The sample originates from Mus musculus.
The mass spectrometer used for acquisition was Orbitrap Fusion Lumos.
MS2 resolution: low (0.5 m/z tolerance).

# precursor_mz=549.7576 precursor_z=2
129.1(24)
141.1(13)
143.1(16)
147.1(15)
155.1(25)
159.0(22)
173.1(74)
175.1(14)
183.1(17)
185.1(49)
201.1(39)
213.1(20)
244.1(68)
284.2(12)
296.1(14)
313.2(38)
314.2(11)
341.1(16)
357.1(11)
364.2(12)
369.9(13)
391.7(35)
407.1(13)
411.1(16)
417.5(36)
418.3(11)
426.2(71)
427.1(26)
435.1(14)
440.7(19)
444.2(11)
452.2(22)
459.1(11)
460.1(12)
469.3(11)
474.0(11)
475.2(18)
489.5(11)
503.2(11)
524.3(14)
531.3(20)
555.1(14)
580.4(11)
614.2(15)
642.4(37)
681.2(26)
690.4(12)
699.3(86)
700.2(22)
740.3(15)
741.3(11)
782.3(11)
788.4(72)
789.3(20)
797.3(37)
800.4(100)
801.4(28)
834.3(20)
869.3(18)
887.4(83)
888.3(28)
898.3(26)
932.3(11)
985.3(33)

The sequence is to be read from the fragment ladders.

The precursor sits at m/z 549.7576 with charge 2+, so the neutral mass is 1097.501 Da.

Start at 19.018 (water plus a proton) and follow the y series from the C-terminus:
y1 147.1: +128.1 = K/Q
y2 244.1: +97.0 = P
y? 411.1: +167.0 = an unresolved gap
y? 524.3: +113.2 = L/I
y? 740.3: +216.0 = a gap consistent with C + L/I, or D + T, or E + S
y? 797.3: +57.0 = G
y? 898.3: +101.0 = T
y? 985.3: +87.0 = S
MH+ minus the last y ion: 113.2 = L/I

Putting the steps together: LSTG<216.0>L<167.0>P(K/Q). This is not a full sequence. L = Leu or Ile.

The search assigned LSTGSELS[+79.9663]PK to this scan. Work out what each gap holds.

The gap of 216.0 is SE, calculated 216.075.
The gap of 167.0 is S[+79.9663], calculated 166.998.
Total: 1097.501 Da calculated, 1097.501 Da from the precursor.

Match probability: 99%
Peak labels:
129.1: y1-H2O
147.1: y1
173.1: a2
183.1: b2-H2O
201.1: b2
244.1: y2
284.2: b3-H2O
313.2: y3-H3PO4
341.1: b4-H2O
411.1: y3
426.2: y4-H3PO4
427.1: y4-H3PO4 iso1
524.3: y4
642.4: y6-H3PO4
699.3: y7-H3PO4
700.2: y7-H3PO4 iso1
740.3: y6
797.3: y7
800.4: y8-H3PO4
801.4: y8-H3PO4 iso1
887.4: y9-H3PO4
888.3: y9-H3PO4 iso1
898.3: y8
985.3: y9